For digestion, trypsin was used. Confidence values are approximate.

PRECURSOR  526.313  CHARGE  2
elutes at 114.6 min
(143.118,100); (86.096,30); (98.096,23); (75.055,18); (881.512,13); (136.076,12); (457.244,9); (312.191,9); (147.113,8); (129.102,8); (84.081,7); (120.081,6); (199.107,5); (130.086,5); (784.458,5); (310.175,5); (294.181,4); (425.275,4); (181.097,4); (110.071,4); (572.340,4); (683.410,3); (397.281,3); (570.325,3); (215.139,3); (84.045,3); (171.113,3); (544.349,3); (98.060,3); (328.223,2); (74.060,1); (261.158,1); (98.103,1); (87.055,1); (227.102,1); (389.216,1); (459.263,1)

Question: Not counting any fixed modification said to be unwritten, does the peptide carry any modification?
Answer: Yes, the peptide bears carbamidomethylation on the N-terminus.

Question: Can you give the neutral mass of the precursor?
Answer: Subtract 1.00728 from the m/z and multiply the result by 2: 1050.611 Da.

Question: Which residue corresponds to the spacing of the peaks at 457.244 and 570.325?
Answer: The spacing comes out at 113.081. That corresponds to leucine or isoleucine (L/I), residue mass 113.084.

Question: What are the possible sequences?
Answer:
  [+57.0215]-IPTLIFYK (prob. 0.90)

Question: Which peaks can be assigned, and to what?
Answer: {"74.060": "imm. T", "84.081": "imm. K-NH3", "86.096": "imm. L/I", "120.081": "imm. F", "129.102": "y1-H2O", "130.086": "y1-NH3", "136.076": "imm. Y", "143.118": "a1", "147.113": "y1", "171.113": "b1", "181.097": "internal-PT-H2O", "199.107": "internal-PT", "215.139": "internal-TL", "261.158": "internal-IF", "294.181": "internal-PTL-H2O", "310.175": "y2", "312.191": "internal-PTL", "328.223": "internal-TLI", "425.275": "internal-PTLI", "457.244": "y3", "570.325": "y4", "572.340": "internal-PTLIF", "683.410": "y5", "784.458": "y6", "881.512": "y7"}